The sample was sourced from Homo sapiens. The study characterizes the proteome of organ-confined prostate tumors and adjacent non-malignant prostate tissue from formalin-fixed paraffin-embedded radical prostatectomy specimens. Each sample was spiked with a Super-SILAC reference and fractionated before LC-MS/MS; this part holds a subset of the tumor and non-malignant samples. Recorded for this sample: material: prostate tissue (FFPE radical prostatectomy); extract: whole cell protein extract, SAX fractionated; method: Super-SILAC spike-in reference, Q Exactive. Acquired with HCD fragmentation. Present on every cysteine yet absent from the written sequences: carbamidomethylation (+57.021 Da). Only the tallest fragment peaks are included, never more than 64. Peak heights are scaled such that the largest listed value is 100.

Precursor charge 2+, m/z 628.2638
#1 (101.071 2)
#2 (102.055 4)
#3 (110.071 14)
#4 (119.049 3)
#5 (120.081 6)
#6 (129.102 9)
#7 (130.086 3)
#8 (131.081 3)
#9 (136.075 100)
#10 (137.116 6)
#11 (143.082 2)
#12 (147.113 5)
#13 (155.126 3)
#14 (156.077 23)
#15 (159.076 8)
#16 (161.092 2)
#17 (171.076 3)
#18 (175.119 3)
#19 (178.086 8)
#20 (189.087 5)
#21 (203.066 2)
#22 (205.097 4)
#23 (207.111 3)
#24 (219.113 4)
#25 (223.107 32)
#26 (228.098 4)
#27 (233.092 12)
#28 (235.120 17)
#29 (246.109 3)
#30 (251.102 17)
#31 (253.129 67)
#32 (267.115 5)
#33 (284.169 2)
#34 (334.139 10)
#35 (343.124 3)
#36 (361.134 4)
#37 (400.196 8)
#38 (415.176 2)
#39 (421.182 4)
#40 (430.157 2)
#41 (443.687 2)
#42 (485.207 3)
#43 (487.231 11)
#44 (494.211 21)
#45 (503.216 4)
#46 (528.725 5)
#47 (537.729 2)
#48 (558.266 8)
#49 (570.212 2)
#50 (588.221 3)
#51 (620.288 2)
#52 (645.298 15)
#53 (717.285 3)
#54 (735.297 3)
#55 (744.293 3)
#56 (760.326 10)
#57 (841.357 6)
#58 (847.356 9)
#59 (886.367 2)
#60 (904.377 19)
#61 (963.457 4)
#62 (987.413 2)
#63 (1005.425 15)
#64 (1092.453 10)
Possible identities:
* YSTGSDSASFPH, probability 99%
Theoretical neutral mass: 1254.5153 Da; Precursor mass error: -1.8 ppm; Bonds covered: 11 of 11; Protein's organism: Homo sapiens; Stretches of unproven order: none
Fragment assignments: immonium H (110.071), immonium F (120.081), int. TG-CO (131.081), immonium Y (136.075), y1 (156.077), int. TG (159.076), int. ST-CO (161.092), int. ST-H2O (171.076), int. ST (189.087), int. SD (203.066), a2 (223.107), int. STG-H2O (228.098), b2-H2O (233.092), y2-H2O (235.120), int. STG (246.109), b2 (251.102), y2 (253.129), b3-H2O (334.139), int. TGSD (361.134), y3 (400.196), y8-H2O²⁺ (415.176), y9-H2O²⁺ (443.687), y4 (487.231), y10-H2O²⁺ (494.211), y10²⁺ (503.216), y11-H2O²⁺ (537.729), y5 (558.266), y6 (645.298), y7 (760.326), y8 (847.356), y9-H2O (886.367), y9 (904.377), y10-H2O (987.413), y10 (1005.425), y11 (1092.453)